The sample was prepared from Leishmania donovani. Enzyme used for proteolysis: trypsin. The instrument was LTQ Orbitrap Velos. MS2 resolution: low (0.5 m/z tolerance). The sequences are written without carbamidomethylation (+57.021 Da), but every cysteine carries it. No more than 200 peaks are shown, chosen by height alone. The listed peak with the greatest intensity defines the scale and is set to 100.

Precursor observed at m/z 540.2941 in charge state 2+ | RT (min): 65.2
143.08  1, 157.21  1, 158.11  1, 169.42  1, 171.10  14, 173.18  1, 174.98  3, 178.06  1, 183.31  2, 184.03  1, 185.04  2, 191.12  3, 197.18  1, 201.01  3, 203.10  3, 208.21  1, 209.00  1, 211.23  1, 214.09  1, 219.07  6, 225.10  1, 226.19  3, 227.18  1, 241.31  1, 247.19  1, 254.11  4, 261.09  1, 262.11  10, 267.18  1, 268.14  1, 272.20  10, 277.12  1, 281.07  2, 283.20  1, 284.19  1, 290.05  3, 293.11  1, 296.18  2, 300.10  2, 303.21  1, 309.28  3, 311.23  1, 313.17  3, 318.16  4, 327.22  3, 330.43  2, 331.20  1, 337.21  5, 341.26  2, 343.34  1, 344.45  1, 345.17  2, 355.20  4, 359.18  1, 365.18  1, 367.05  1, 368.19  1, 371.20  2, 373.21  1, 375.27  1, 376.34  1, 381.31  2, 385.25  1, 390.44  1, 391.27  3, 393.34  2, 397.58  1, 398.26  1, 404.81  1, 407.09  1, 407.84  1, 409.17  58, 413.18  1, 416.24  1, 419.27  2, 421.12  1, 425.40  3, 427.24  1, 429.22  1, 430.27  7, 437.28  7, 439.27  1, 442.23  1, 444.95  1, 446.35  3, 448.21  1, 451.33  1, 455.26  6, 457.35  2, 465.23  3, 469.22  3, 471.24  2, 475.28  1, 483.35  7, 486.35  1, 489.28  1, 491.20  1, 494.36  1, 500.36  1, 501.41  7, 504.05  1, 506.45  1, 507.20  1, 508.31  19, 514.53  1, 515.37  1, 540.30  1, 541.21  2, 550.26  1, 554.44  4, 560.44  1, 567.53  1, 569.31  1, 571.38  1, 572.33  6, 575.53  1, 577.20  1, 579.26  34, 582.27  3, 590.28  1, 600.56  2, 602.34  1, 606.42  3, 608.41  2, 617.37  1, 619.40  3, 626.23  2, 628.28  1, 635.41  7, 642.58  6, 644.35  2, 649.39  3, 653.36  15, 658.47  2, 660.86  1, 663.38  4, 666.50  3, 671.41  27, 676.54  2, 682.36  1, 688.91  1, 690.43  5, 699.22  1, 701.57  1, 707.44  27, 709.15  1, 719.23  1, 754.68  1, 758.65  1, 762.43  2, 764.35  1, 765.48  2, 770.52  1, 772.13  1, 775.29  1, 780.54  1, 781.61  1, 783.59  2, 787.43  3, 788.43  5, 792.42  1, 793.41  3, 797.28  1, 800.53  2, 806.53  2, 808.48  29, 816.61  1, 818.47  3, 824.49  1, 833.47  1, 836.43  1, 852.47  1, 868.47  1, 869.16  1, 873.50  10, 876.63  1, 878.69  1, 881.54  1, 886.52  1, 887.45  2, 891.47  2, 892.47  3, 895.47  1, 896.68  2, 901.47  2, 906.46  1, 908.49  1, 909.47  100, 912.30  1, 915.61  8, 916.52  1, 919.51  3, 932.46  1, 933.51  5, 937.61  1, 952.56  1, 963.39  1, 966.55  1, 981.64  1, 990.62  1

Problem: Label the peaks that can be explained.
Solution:
262.11: y2 +DK
409.17: y3 +F
508.31: y4 +V
579.26: y5 +A
707.44: y6 +Q
808.48: y7 +T
909.47: y8 +T
171.10: b2 +AV
272.20: b3 +T
501.41: b5 +TQ
572.33: b6 +A
671.41: b7 +V
818.47: b8 +F
933.51: b9 +D
391.27: y3-H2O
690.43: y6-NH3
892.47: y8-NH3
254.11: b3-H2O
355.20: b4-H2O
483.35: b5-H2O
653.36: b7-H2O
915.61: b9-H2O

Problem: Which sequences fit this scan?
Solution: AVTTQAVFDK
Confidence: secure
Other contenders: -